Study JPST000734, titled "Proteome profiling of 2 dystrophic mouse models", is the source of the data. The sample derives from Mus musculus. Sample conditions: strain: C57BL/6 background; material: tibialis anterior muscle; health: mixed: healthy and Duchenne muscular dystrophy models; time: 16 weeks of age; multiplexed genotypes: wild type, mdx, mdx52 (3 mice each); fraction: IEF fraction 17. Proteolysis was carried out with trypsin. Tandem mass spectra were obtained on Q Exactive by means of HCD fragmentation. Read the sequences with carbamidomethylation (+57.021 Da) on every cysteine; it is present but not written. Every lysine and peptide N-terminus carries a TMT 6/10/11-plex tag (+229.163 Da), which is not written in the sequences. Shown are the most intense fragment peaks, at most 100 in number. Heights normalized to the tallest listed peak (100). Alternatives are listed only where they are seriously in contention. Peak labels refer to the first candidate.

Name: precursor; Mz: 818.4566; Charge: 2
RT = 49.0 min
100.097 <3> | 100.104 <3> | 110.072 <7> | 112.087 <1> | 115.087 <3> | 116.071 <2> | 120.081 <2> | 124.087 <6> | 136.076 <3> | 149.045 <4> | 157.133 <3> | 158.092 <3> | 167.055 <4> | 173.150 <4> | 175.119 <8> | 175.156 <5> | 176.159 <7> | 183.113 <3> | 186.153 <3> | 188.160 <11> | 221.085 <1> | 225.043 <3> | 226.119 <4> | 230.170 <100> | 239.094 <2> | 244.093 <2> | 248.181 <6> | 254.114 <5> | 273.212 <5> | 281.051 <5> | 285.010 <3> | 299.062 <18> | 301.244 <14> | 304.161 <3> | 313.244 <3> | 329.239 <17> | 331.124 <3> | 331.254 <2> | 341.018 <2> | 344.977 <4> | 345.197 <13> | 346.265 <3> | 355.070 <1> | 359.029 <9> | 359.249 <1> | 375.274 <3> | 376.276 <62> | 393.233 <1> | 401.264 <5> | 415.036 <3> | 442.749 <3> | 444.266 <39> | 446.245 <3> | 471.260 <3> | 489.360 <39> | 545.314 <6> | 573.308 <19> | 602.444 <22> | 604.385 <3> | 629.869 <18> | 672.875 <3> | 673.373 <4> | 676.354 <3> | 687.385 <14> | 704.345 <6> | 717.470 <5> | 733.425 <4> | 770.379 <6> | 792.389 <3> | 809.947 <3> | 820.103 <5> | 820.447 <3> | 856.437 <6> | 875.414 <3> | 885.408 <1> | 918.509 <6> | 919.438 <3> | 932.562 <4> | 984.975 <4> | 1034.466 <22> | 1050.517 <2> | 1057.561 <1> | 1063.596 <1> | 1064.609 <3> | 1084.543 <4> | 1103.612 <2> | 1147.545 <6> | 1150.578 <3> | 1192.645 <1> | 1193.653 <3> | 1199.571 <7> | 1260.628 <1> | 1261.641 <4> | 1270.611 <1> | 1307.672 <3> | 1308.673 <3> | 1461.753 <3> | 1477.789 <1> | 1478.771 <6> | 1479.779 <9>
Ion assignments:
376.276  y1 +K
489.360  y2 +I
602.444  y3 +I
717.470  y4 +D
932.562  y6 +SQ
1063.596  y7 +M
1192.645  y8 +E
1307.672  y9 +D
329.239  b1 +V
444.266  b2 +D
573.308  b3 +E
704.345  b4 +M
919.438  b6 +SQ
1034.466  b7 +D
1147.545  b8 +I
1260.628  b9 +I
359.249  y1-NH3
301.244  a1
545.314  a3
676.354  a4
809.947  precursor-NH3++
331.124  int SQD
230.170  cleaved tag
1308.673  y9 13C
Best candidate: VDEMSQDIIK (firm)
Precursor error: +1.9 ppm | Bonds covered: 8 of 9 | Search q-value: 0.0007 | Protein match: Eukaryotic translation initiation factor 3 subunit H (Eif3h, Q91WK2) | Position in protein: 250-259 | Neutral mass: 1634.899 Da | Order taken from the database: S5-Q6